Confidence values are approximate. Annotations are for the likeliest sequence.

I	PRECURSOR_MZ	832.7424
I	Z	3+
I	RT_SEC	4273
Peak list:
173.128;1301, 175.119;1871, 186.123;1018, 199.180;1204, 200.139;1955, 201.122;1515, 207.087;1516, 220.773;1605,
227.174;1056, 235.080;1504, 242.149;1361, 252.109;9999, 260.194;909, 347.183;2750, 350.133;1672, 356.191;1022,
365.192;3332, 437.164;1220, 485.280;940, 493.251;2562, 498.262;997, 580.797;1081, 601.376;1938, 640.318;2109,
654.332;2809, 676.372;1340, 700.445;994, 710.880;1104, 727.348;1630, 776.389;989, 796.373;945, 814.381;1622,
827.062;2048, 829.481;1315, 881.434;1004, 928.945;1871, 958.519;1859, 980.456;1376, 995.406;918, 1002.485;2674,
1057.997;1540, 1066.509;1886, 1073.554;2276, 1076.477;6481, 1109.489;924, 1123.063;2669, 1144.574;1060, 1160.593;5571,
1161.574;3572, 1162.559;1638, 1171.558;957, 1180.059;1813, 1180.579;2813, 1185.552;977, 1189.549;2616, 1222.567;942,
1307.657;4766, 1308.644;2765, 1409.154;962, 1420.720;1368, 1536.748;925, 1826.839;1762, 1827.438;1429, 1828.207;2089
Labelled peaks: b2 at 252.109 | b9 at 1076.477 | y10 at 1160.593 | y11 at 1307.657 | b3 at 365.192 | y11++ at 654.332 | b3-H2O at 347.183 | y17++ at 1002.485 | y19++ at 1123.063 | b10 at 1189.549 | b4 at 493.251 | y9 at 1073.554 | b5 at 640.318 | precursor-NH3+++ at 827.062 | y5 at 601.376 | y18++ at 1066.509 | y16++ at 928.945 | y8 at 958.519 | internal SFD at 350.133 | b6 at 727.348 | b7 at 814.381 | y18-NH3++ at 1057.997 | b2-NH3 at 235.080 | internal IQ at 242.149 | y7 at 829.481 | internal SSFD at 437.164 | y12++ at 710.880 | y10++ at 580.797 | internal NIQ at 356.191 | y6 at 700.445 | b10-H2O at 1171.558 | b7-H2O at 796.373 | y2 at 260.194
Matches: {"HNIQFSSFDIFSDEEVRQGLK": "high, 99%"}
PTMs: none | Explained intensity: 63% | Cleavages seen: 15 of 20 | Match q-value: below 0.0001 | From protein: Glutaredoxin-3 (GLRX3, O76003) | Residues: 172-192 | Organism: Homo sapiens | Order taken from the database: H1-N2, F8-D9, R17-G19, L20-K21

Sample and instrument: Sample from Homo sapiens. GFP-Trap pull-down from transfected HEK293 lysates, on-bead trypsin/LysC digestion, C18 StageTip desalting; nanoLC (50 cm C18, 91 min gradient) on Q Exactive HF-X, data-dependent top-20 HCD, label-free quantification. Digestion was done with trypsin. Recorded with HCD fragmentation (instrument: Q Exactive HF-X).